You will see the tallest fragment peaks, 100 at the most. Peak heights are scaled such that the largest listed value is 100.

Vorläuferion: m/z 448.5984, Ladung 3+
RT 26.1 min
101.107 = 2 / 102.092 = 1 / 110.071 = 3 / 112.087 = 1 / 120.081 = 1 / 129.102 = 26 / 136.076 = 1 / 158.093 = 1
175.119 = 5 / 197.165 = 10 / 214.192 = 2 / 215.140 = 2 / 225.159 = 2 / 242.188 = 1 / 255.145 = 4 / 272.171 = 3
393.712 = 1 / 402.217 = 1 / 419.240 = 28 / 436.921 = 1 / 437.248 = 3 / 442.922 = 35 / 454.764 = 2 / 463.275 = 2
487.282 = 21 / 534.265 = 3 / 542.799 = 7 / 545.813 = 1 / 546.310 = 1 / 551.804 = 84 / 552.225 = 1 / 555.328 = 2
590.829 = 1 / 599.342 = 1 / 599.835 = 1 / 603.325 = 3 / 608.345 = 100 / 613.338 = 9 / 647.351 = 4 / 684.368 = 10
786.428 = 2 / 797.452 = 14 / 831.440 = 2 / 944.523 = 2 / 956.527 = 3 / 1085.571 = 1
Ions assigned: 175.12 (y1), 272.17 (y2), 419.24 (y3), 534.27 (y4), 647.35 (y5), 487.28 (y8 2+), 551.80 (y9 2+), 608.35 (y10 2+), 242.19 (b2), 463.28 (b8 2+), 158.09 (y1-NH3), 255.15 (y2-NH3), 402.22 (y3-NH3), 786.43 (y6-NH3), 393.71 (y6-NH3 2+), 956.53 (y8-NH3), 1085.57 (y9-NH3), 542.80 (y9-H2O 2+), 599.34 (y10-H2O 2+), 599.84 (y10-NH3 2+), 225.16 (b2-NH3), 454.76 (b8-NH3 2+), 101.11 (a1), 214.19 (a2), 442.92 (p-NH3 3+), 112.09 (imm(R-NH3)), 120.08 (imm(F))
Peptide call: KIEGIRLDFPR (firm)
Formula: C61H102N18O16; Calculated mass: 1342.7721 Da; Precursor mass error: +0.9 ppm; Source protein: Ribosome hibernation promoting factor (Amuc_0999, B2UQU2); Position in protein: 30-40; Protein's organism: Akkermansia muciniphila; Observed mass: 1342.773 Da

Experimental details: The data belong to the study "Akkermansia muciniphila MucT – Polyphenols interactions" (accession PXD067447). The biological material was derived from Akkermansia muciniphila ATCC BAA-835. Conditions of this sample: strain: MucT (ATCC BAA-835); material: cells; medium: basal medium; treatment: vehicle control; time: 21 h. The proteins had been digested by trypsin. The measurements used Orbitrap Exploris 480 as the mass spectrometer and HCD for fragmentation.